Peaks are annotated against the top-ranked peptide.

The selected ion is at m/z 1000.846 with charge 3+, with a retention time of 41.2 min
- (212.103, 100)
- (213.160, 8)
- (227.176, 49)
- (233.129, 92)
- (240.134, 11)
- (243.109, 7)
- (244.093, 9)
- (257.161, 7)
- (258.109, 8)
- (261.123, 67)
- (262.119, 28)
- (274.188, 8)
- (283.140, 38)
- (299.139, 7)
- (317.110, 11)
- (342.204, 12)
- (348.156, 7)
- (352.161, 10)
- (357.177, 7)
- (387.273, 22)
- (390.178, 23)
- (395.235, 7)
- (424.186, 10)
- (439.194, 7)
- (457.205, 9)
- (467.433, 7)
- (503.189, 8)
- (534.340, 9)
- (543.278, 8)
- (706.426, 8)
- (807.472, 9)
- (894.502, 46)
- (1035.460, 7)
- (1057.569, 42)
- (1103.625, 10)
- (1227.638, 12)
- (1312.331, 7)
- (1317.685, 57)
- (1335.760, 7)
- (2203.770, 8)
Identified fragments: 274.188 = y(2) +VR | 387.273 = y(3) +L | 534.340 = y(4) +F | 706.426 = y(6) +TA | 807.472 = y(7) +T | 894.502 = y(8) +S | 1057.569 = y(9) +Y | 1317.685 = y(11) +PY | 227.176 = b(2) +LI | 342.204 = b(3) +D | 543.278 = b(5) +SN | 1227.638 = b(10) | 257.161 = y(2)-17 | 395.235 = y(7)-18^2+ | 283.140 = PNA internal | 317.110 = DSN internal | 348.156 = SPY internal | 424.186 = PYY internal | 457.205 = PNASS internal | 503.189 = DSNW internal
Best match: LIDSNWQEKLPNASSPYYSTTAFLVR - 0.90
Molecular formula: C137H206N34O42
Share of listed intensity explained: 47%
Source protein: Sulfate ABC transporter substrate-binding protein (EAY07_16090, A0AAW4ATA3)
Protein positions: 99-124
Organism: Vibrio anguillarum
Stretches of unproven order: S4-N5, W6-L10, P11-S15, P16-Y17, T21-A22, V25-R26

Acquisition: The biological material was derived from Vibrio anguillarum. Enzymatic digestion was performed using trypsin. For these measurements the instrument was Q Exactive and fragmentation was done by HCD.